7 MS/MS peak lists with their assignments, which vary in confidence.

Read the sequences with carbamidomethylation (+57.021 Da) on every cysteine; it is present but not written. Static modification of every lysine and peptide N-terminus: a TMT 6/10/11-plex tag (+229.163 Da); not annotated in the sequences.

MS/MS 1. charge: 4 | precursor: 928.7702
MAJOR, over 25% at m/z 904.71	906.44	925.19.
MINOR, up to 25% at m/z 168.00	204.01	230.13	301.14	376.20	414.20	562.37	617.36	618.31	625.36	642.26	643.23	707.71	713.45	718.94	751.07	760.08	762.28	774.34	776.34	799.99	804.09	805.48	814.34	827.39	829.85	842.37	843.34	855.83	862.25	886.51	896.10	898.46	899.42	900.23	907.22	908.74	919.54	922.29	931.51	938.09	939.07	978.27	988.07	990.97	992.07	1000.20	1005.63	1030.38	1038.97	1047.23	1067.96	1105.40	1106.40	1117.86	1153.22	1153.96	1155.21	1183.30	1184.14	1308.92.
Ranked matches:
1. AILDAEPGPRPALQPS(ph)PSIRLPLDAPLPGSK, probability 0.60
2. AILDAEPGPRPALQPSPS(ph)IRLPLDAPLPGSK, probability 0.40
Interpreted peaks, taking the likeliest candidate: b1 301.14; y1 376.20; b2 414.20; y4 617.36; y4+i 618.31; b4 642.26; b4+i 643.23; y6 827.39; b14²⁺ 829.85; b6 842.37; b6+i 843.34; y7 898.46; y7+i 899.42; precursor-H3PO4⁴⁺ 904.71; y23³⁺ or b24-H3PO4³⁺ 906.44; y24³⁺ 925.19; y21-H3PO4²⁺ 1183.30

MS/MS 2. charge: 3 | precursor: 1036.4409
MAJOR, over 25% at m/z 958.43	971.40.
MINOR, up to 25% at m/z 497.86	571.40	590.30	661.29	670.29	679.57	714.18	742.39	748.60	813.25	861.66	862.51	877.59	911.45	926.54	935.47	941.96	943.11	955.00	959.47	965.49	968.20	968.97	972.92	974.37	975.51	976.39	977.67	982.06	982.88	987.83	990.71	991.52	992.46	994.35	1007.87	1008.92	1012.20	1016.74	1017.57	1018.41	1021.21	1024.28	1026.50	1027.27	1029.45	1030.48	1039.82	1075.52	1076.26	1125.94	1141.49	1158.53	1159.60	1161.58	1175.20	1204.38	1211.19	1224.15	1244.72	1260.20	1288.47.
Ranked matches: unknown

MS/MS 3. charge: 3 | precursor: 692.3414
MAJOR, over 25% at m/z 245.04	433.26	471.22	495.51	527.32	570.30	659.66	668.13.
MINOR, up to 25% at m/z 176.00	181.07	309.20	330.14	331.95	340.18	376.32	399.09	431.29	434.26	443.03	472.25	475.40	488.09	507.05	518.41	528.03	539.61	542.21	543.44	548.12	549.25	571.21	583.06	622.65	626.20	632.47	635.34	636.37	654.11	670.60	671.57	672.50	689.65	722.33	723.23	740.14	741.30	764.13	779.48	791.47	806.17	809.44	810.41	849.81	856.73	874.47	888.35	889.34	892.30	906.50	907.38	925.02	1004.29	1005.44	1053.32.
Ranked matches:
1. QLVTS(ph)PSPM(ox)SSSDGK, probability 0.60
2. QLVTSPS(ph)PM(ox)SSSDGK, probability 0.35
Interpreted peaks, taking the likeliest candidate: a1 330.14; y1 376.32; y2 433.26; y2+i 434.26; b2 471.22; b2+i 472.25; y8²⁺ 527.32; b3 570.30; b3+i 571.21; y4 635.34; precursor-H3PO4³⁺ 659.66; b10-H2O²⁺ 668.13; y5 722.33; y6 809.44; a5 or y14-H3PO4²⁺ 810.41

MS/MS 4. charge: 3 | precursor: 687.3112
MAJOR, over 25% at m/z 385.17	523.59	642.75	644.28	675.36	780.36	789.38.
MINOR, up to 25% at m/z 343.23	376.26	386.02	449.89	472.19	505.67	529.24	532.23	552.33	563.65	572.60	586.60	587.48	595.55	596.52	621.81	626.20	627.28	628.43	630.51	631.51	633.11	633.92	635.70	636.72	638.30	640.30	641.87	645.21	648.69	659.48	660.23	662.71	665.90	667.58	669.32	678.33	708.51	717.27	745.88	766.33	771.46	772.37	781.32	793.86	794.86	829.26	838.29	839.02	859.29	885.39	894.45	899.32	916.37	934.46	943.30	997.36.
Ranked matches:
1. LPS(ph)SSSEM(ox)GSQDGSPLR, probability 0.45
2. LPSS(ph)SSEM(ox)GSQDGSPLR, probability 0.30
3. LPSSS(ph)SEM(ox)GSQDGSPLR, probability 0.20
Interpreted peaks, taking the likeliest candidate: b1 343.23; y3 385.17; y3+i 386.02; y4 472.19; y5 529.24; y10²⁺ 532.23; b9-H3PO4²⁺ 552.33; b8²⁺ 572.60; y6-NH3 627.28; b10-H2O²⁺ 635.70; y12²⁺ 640.30; y6 644.28; y6+i 645.21; b12-H3PO4²⁺ 717.27; b13-H3PO4²⁺ 745.88; b12²⁺ 766.33; y7 772.37; b5 781.32; b14-H3PO4²⁺ 789.38; b14²⁺ or b15-H3PO4²⁺ 838.29; y8 or y16²⁺ 859.29; b16-H3PO4²⁺ 894.45; b7-H3PO4 or y9-NH3 899.32; y9 916.37; b16-H2O²⁺ 934.46; b16²⁺ 943.30; b7 997.36

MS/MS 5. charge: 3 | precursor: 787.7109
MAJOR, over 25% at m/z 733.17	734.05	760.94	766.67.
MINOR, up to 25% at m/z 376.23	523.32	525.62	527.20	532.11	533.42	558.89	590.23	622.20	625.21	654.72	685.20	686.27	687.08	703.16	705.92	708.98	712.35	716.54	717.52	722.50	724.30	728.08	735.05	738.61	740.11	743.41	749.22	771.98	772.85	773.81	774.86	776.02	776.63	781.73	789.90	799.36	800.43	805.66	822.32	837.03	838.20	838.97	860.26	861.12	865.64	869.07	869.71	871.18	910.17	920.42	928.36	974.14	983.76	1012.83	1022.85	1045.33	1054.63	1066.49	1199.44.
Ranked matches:
1. S(ph)LDGASVNENHEIYM(ox)K, probability 0.80
2. SLDGAS(ph)VNENHEIYM(ox)K, probability 0.15
Interpreted peaks, taking the likeliest candidate: y1 376.23; y2 523.32; b3-H3PO4 or b8²⁺ 527.20; y6²⁺ 533.42; b3 625.21; y8²⁺ 654.72; y3 686.27; y3+i 687.08; b12-H3PO4²⁺ 733.17; y10²⁺ 760.94; y4 799.36; y4+i 800.43; b6-H2O 822.32; y13²⁺ 869.07; b14-H3PO4²⁺ 871.18; y5 928.36

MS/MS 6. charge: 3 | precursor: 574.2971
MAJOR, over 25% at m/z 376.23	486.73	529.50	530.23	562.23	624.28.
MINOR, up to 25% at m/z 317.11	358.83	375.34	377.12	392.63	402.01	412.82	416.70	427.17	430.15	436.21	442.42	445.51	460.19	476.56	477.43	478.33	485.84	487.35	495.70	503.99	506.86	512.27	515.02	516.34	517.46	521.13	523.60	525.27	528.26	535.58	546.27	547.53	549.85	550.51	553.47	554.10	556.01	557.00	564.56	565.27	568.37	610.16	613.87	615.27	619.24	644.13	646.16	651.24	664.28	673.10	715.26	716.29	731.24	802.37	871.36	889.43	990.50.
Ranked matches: no confident match

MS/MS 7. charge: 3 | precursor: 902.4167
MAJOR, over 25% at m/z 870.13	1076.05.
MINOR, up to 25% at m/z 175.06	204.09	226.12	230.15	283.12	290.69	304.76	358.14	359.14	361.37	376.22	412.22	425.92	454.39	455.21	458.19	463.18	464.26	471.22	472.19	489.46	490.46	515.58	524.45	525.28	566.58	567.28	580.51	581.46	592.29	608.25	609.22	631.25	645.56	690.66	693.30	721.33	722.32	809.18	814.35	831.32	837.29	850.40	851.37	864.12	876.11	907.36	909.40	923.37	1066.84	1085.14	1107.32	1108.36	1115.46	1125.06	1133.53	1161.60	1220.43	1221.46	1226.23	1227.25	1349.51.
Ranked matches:
1. QLHLEGAS(ph)LELS(ph)DDDTESK, probability 0.95
Interpreted peaks: b3²⁺ 304.76; b1 358.14; y1 376.22; y2 463.18; y2+i 464.26; b2 471.22; b8-H3PO4²⁺ 524.45; y3 592.29; b3 608.25; b10-H3PO4²⁺ 645.56; y4 693.30; b4 721.33; b4+i 722.32; b5 850.40; precursor-H3PO4³⁺ 870.13; b6 907.36; y6 923.37; y9-H3PO4 1220.43; y10-H3PO4 1349.51

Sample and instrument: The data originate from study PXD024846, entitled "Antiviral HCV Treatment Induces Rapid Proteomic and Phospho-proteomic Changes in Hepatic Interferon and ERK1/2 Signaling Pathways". This sample is of Homo sapiens origin. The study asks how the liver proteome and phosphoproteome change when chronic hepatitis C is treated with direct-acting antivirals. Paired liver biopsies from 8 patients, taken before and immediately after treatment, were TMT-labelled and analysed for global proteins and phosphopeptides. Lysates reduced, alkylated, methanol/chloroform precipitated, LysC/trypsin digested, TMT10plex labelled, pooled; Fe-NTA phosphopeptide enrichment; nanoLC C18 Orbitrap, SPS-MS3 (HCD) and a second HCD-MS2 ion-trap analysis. Instrument | Orbitrap Fusion. Expect fragment mass errors of up to 0.5 m/z.